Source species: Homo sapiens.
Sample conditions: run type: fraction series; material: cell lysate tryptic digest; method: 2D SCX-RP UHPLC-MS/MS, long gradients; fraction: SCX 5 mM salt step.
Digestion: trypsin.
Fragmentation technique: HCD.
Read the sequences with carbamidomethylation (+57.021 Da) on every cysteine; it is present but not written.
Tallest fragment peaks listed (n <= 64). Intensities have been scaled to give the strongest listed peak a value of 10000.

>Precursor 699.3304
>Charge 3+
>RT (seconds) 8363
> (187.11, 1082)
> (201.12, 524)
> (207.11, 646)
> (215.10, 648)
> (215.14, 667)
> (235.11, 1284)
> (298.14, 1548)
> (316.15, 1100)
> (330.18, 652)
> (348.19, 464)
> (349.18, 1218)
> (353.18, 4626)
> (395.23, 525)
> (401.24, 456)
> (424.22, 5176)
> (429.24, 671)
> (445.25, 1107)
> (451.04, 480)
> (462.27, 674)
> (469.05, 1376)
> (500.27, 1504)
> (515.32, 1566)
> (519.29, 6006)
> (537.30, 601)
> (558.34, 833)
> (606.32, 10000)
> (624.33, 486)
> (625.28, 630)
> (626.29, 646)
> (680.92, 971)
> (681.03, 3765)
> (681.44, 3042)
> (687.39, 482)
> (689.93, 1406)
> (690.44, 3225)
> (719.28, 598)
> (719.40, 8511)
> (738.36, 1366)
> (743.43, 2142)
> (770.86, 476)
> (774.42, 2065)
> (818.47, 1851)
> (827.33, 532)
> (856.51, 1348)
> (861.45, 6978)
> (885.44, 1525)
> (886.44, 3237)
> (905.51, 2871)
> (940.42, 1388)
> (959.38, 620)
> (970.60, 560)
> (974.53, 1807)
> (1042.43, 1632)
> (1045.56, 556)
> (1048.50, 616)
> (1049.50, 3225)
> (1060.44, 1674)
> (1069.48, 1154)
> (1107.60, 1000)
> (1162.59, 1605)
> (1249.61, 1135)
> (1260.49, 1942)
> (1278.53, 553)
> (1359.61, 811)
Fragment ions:
298.14 b3-H2O
316.15 b3
349.18 y3
401.24 a4
429.24 b4
462.27 y4
500.27 b5
519.29 y5
606.32 y6
719.40 y7
818.47 y8
827.33 b9-NH3
905.51 y9
959.38 b10
1042.43 b11-H2O
1048.50 parent++
1060.44 b11
1260.49 b13-H2O
1278.53 b13
Likeliest peptide: N[+0.9840]SLLAGGDDDTMSVISGISSR
Probability: 99%
Elemental formula: C84H142N24O36S; Calculated mass: 2094.9739 Da; Error: -2.2 ppm; Protein match: Cohesin subunit SA-2 (STAG2, Q8N3U4); Taxon: Homo sapiens; Neutral mass: 2094.969 Da; Order taken from the database: N1-L3, G6-D10, S19-R21